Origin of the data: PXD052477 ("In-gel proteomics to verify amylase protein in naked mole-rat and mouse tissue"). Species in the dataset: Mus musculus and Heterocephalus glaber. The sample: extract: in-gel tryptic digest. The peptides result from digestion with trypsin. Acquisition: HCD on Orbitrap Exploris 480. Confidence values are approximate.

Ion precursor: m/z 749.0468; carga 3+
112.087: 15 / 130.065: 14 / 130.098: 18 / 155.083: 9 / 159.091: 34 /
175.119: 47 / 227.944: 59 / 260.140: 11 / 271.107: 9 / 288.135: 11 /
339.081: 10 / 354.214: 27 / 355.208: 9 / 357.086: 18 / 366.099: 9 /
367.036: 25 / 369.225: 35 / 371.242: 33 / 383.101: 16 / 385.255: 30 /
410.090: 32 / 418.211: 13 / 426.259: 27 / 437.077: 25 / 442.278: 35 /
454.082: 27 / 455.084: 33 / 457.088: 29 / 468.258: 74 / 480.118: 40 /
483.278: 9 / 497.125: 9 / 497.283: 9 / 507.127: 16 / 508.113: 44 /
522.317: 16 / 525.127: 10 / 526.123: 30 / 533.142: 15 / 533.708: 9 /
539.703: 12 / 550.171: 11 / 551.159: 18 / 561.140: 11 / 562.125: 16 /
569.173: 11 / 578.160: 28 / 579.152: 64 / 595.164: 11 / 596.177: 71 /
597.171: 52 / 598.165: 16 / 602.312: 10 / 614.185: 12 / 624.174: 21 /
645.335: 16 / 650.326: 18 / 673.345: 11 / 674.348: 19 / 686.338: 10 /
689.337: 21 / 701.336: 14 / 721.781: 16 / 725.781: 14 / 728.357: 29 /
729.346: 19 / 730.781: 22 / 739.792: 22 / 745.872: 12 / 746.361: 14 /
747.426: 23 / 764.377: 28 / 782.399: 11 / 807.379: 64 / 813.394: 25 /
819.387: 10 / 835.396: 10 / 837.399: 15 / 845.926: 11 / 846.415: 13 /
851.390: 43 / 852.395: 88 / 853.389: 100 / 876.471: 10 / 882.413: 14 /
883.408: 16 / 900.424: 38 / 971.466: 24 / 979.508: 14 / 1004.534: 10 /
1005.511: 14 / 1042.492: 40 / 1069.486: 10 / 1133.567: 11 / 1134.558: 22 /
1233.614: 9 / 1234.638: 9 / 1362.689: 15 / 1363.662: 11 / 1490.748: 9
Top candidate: WTGPLSLQEVEEQ(deam)PQHPLR
Assignment confidence: 0.90
Modified residues: deamidation on Q13 | Calculated monoisotopic mass: 2244.1175 Da | Precursor error: +0.5 ppm | Bonds covered: 12 of 18 | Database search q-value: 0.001
Assigned peaks:
m/z 175.119: y(1)
m/z 385.255: y(3)
m/z 522.317: y(4)
m/z 747.426: y(6)
m/z 876.471: y(7)
m/z 1005.511: y(8)
m/z 1134.558: y(9)
m/z 1233.614: y(10)
m/z 1362.689: y(11)
m/z 1490.748: y(12)
m/z 745.872: y(12) 2+
m/z 845.926: y(14) 2+
m/z 979.508: y(17) 2+
m/z 288.135: b(2)
m/z 837.399: y(14)-NH3 2+
m/z 260.140: a(2)
m/z 112.087: immonium R-NH3
m/z 159.091: immonium W